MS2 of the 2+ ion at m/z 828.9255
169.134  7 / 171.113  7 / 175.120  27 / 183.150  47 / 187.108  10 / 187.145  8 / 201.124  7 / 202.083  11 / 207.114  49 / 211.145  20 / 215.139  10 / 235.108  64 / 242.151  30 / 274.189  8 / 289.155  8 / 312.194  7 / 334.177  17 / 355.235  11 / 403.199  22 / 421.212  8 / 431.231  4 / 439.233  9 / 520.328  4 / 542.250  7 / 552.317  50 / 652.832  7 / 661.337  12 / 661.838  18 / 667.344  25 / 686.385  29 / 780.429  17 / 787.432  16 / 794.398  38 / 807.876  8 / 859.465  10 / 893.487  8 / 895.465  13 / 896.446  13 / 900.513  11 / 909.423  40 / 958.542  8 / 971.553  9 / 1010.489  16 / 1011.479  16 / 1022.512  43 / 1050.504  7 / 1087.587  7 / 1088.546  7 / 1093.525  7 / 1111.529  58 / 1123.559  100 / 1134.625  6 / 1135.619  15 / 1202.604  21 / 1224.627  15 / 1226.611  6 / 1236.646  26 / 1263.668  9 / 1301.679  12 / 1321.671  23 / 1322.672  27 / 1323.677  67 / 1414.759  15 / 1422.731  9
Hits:
1. AYVSITLDNC[Carbamidomethyl]FVVR (confidence 99%)
Chemical formula: C74H117N19O22S | Theoretical neutral mass: 1655.8341 Da | Mass error: +1.4 ppm | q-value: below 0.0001 | Species: Bdellovibrio bacteriovorus | Measured neutral mass: 1655.836 Da | Residues whose order the peaks leave open: A1-Y2, N9-C10, F11-V12
Fragment ions:
mz,ion
175.12,y(1)
274.19,y(2)
520.33,y(4)
794.40,y(6)
909.42,y(7)
1022.51,y(8)
1123.56,y(9)
1236.65,y(10)
1323.68,y(11)
1422.73,y(12)
235.11,b(2)
334.18,b(3)
421.21,b(4)
403.20,b(4)-H2O
207.11,a(2)
187.11,int VS
187.15,int IT-CO
201.12,int SI
215.14,int IT
Probably mixed in: IQLVDEVNTVIQER (2+, m/z 828.45): b(2) 242.15, b(3) 355.24, y(7) 859.47, y(10) 1202.60, y(11) 1301.68, y(12) 1414.76

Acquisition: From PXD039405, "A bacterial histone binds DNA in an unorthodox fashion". Whole cell extracts or sucrose-gradient fractions digested with LysC/trypsin (iST PreOmics kit); nano-LC C18 with DMSO/formic acid gradients; data-dependent positive mode on Q Exactive (HCD) or LTQ Orbitrap Velos (CID); MaxQuant label-free quantification. Experimental condition: organism: Bdellovibrio bacteriovorus; material: cells; extract: whole cell extract; method: Q Exactive, HCD, 120 min gradient. Digestion enzyme: trypsin. The method of fragmentation was HCD.